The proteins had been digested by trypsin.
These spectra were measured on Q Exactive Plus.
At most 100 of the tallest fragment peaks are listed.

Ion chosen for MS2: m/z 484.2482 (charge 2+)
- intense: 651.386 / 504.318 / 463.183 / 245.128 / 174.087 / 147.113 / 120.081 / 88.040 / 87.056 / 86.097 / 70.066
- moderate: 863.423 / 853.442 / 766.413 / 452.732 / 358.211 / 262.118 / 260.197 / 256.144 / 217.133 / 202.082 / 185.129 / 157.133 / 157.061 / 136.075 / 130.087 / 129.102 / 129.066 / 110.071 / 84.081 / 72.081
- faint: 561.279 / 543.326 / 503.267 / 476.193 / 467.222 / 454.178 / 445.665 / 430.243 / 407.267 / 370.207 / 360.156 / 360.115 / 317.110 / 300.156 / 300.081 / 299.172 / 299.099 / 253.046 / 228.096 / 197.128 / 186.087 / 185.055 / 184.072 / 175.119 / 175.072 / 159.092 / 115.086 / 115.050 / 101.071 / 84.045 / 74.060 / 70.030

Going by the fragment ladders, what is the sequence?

The precursor sits at m/z 484.2482 with charge 2+, so the neutral mass is 966.482 Da.

The y ions, taken from the C-terminus, build up from water plus a proton (19.018):
y1 147.113: +128.095 = K
y2 260.197: +113.084 = L/I
y3 407.267: +147.070 = F
y4 504.318: +97.051 = P
y5 651.386: +147.068 = F
y6 766.413: +115.027 = D
y7 853.442: +87.029 = S
MH+ minus the last y ion: 114.05 = N

b ladder (N-terminus first), start = proton (1.007):
b2 202.082: +201.075 = a gap that may be N + S (this step gives no order)
b3 317.110: +115.028 = D

With a calculated mass of 966.481 Da, NSDFPFIK is the matched peptide. The steps do not tell L from I, so the letters chosen there are not shown by the ladders.

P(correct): 0.99
Peak labels: 120.081 (Imm-F), 504.318 (y4), 86.097 (Imm-L/I), 87.056 (a1), 88.040 (Imm-D), 147.113 (y1), 70.066 (Imm-P), 174.087 (a2), 651.386 (y5), 245.128 (int FP), 766.413 (y6), 202.082 (b2), 130.087 (y1-NH3), 129.102 (y1-H2O), 84.081 (Imm-K-NH3), 260.197 (y2), 358.211 (int PFI), 217.133 (int FP-CO), 853.442 (y7), 317.110 (b3), 407.267 (y3), 360.156 (int DFP), 299.099 (b3-H2O), 184.072 (b2-H2O), 300.081 (b3-NH3), 185.055 (b2-NH3)